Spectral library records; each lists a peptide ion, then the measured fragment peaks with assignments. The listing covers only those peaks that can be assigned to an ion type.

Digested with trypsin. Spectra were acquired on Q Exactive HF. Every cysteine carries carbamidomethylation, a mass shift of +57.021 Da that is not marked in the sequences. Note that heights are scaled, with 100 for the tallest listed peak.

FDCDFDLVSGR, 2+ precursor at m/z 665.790
120.081(100) <Imm-F>
133.043(21) <Imm-C(cam)>
175.119(20) <y1>
187.108(18) <int. VS>
235.107(20) <a2>
263.102(17) <b2>
276.064(22) <int. DC>
319.173(31) <y3>
418.240(19) <y4>
531.324(35) <y5>
538.158(6) <b4>
646.352(30) <y6>
793.416(35) <y7>
908.443(22) <y8>
1068.473(23) <y9>
1183.504(7) <y10>
Estimated confidence: near certain

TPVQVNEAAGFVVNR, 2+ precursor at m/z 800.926
120.081(11) <Imm-F>
169.133(23) <int. PV-CO>
171.113(32) <a2>
175.118(27) <y1>
181.096(5) <b2-H2O>
197.128(9) <int. PV>
199.108(34) <b2>
200.139(6) <int. VQ-CO>
228.133(22) <int. VQ>
280.164(24) <b3-H2O>
289.159(9) <y2>
298.176(34) <b3>
325.185(40) <int. PVQ>
426.236(38) <b4>
487.298(6) <y4>
507.291(5) <b5-H2O>
525.302(6) <b5>
691.387(34) <y6>
762.419(29) <y7>
792.410(5) <prec-NH3 2+>
833.462(40) <y8>
962.500(33) <y9>
1076.548(100) <y10>
1175.615(59) <y11>
1286.644(21) <y12-NH3>
1303.672(51) <y12>
1402.735(23) <y13>
Estimated confidence: near certain

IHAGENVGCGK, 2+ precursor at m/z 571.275
84.081(11) <Imm-K-NH3>
86.097(12) <Imm-L/I>
110.072(70) <Imm-H>
129.102(15) <y1-H2O>
130.086(5) <y1-NH3>
133.043(6) <Imm-C(cam)>
147.113(6) <y1>
181.108(11) <int. HA-CO>
186.123(8) <y2-H2O>
204.134(25) <y2>
209.103(31) <int. HA>
223.155(30) <a2>
251.150(100) <b2>
301.113(4) <int. GEN>
304.176(4) <b3-H2O>
322.186(24) <b3>
364.164(25) <y3>
372.150(5) <int. AGEN>
421.186(49) <y4>
505.724(7) <y10-H2O 2+>
514.732(72) <y10 2+>
520.254(14) <y5>
622.289(5) <b6>
634.296(12) <y6>
721.358(3) <b7>
820.361(43) <y8>
891.397(80) <y9>
Estimated confidence: near certain